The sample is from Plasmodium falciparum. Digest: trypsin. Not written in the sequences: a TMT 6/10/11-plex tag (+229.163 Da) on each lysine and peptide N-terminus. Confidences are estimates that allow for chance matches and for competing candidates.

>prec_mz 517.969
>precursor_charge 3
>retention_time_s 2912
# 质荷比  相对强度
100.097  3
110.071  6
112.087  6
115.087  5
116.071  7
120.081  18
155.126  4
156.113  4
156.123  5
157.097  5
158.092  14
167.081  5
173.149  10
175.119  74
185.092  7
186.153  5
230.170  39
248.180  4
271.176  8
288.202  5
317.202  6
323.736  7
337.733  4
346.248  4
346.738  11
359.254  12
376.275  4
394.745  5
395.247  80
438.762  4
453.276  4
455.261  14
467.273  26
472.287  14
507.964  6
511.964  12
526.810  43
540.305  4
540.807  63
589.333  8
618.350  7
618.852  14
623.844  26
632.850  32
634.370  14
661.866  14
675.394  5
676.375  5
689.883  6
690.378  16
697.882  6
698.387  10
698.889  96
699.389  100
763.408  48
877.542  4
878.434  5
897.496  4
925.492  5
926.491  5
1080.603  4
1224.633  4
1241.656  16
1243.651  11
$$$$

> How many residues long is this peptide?
10 residues.

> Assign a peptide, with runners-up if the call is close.
1) SKDSGFPSIR (99%)

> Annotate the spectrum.
ion	m/z
immonium R-NH3	112.087
immonium F	120.081
internal PS-CO	157.097
y1-NH3	158.092
internal PS-H2O	167.081
y1	175.119
internal PS	185.092
intact tag	230.170
y2-NH3	271.176
y2	288.202
b1	317.202
b2++	337.733
b3++	395.247
b4++	438.762
y4-NH3	455.261
b5++	467.273
y4	472.287
precursor-H2O+++	511.964
b6++	540.807
b7++	589.333
y9++	618.350
b8-H2O++	623.844
b8++	632.850
y6	676.375
y7	763.408
y8	878.434
b6	1080.603

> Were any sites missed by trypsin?
1 (after K2).

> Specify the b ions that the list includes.
b1, b2, b3, b4, b5, b6, b7 and b8.

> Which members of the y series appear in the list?
y1, y2, y4, y6, y7, y8 and y9.

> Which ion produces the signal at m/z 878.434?
m/z 878.434: y8, the last 8 residues (DSGFPSIR), charge 1+.